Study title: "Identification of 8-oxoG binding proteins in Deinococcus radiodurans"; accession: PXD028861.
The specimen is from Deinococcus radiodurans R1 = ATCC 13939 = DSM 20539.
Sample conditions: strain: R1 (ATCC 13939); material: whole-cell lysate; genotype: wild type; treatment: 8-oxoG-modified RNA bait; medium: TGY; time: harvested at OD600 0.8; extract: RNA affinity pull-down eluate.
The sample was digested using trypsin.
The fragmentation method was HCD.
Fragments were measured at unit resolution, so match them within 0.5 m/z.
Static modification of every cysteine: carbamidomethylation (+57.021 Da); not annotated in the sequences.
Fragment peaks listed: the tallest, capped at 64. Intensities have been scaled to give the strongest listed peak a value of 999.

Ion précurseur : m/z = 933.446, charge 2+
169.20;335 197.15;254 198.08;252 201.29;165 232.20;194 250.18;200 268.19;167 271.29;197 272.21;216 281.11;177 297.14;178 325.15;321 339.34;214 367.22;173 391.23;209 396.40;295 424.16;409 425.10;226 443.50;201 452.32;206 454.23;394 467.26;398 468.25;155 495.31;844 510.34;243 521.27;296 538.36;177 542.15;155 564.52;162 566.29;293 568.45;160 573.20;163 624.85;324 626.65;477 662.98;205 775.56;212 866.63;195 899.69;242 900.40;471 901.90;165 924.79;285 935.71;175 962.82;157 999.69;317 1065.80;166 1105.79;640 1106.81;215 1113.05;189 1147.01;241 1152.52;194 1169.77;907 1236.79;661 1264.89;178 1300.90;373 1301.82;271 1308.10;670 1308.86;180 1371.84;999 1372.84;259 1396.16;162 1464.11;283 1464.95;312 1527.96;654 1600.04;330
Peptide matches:
- APVAGVAMGLVM(+15.99)EGDNYR: 99%
Chemical formula: C79H128N22O26S2 | Explained intensity: 37% | Bond coverage: 10 of 17 | From protein: Polyribonucleotide nucleotidyltransferase (pnp, Q9RSR1) | Position in protein: 463-480 | Neutral mass: 1864.877 Da | Residues the ladder does not order: A1-P2, G9-L10, M12-D15, N16-R18
Peak identities:
169.20;335(b2) 197.15;254(?) 198.08;252(?) 201.29;165(?) 232.20;194(?) 250.18;200(b3-H2O) 268.19;167(b3) 271.29;197(?) 272.21;216(?) 281.11;177(?) 297.14;178(?) 325.15;321(?) 339.34;214(b4) 367.22;173(?) 391.23;209(?) 396.40;295(b5) 424.16;409(?) 425.10;226(?) 443.50;201(?) 452.32;206(y3) 454.23;394(?) 467.26;398(?) 468.25;155(?) 495.31;844(b6) 510.34;243(?) 521.27;296(?) 538.36;177(?) 542.15;155(?) 564.52;162(?) 566.29;293(b7) 568.45;160(?) 573.20;163(?) 624.85;324(?) 626.65;477(?) 662.98;205(?) 775.56;212(?) 866.63;195(?) 899.69;242(?) 900.40;471(y7) 901.90;165(?) 924.79;285(precursor-H2O++) 935.71;175(?) 962.82;157(?) 999.69;317(y8) 1065.80;166(?) 1105.79;640(?) 1106.81;215(?) 1113.05;189(?) 1147.01;241(?) 1152.52;194(?) 1169.77;907(y10) 1236.79;661(?) 1264.89;178(?) 1300.90;373(y11) 1301.82;271(y11 13C) 1308.10;670(?) 1308.86;180(?) 1371.84;999(y12) 1372.84;259(y12 13C) 1396.16;162(?) 1464.11;283(?) 1464.95;312(?) 1527.96;654(y14) 1600.04;330(?)